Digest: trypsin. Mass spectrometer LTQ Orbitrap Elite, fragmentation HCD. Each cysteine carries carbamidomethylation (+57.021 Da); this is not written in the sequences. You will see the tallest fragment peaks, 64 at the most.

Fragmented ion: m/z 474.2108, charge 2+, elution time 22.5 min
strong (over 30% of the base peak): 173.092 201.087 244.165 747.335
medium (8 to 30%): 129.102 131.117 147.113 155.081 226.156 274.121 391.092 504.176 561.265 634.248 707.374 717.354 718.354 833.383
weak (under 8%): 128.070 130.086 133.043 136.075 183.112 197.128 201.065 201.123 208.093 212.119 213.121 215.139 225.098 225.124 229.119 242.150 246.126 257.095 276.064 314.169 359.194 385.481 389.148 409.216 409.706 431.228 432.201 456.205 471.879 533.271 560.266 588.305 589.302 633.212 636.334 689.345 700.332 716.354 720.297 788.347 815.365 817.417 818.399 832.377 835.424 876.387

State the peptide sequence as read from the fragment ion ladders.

Precursor m/z 474.2108 at 2+ works out to 946.407 Da neutral mass.

Reading the y ions from the C-terminus, with water plus a proton (19.018) as the start:
y1 147.113: +128.095 = K
y2 244.165: +97.052 = P
y3 359.194: +115.029 = D
y5 634.248: +275.054 = a gap consistent with C(+57.02) + D
y6 747.335: +113.087 = L/I
y7 876.387: +129.052 = E
What is left from the last y ion to MH+: 71.03 = A

b ladder, read from the N-terminal end, beginning with a proton (1.007):
b2 201.087: +200.080 = a gap consistent with A + E
b3 314.169: +113.082 = L/I

These steps get as far as AEL[275.054 Da]DPK, leaving the gaps open. L = Leu or Ile.

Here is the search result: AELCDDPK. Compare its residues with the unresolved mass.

275.054 = C(+57.02)D (calculated 275.058)
Whole peptide: calculated 946.407 Da, measured 946.407.

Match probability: 99%
Marked peaks:
129.102 → y1-H2O+
130.086 → y1-NH3+
133.043 → imm(C(cam))
147.113 → y1+
173.092 → a2+
201.087 → b2+
226.156 → y2-H2O+
244.165 → y2+
246.126 → internal LC-CO
274.121 → internal LC
276.064 → internal CD
314.169 → b3+
359.194 → y3+
389.148 → internal LCD
391.092 → internal CDD
456.205 → y4-H2O+
504.176 → internal LCDD
634.248 → y5+
747.335 → y6+
876.387 → y7+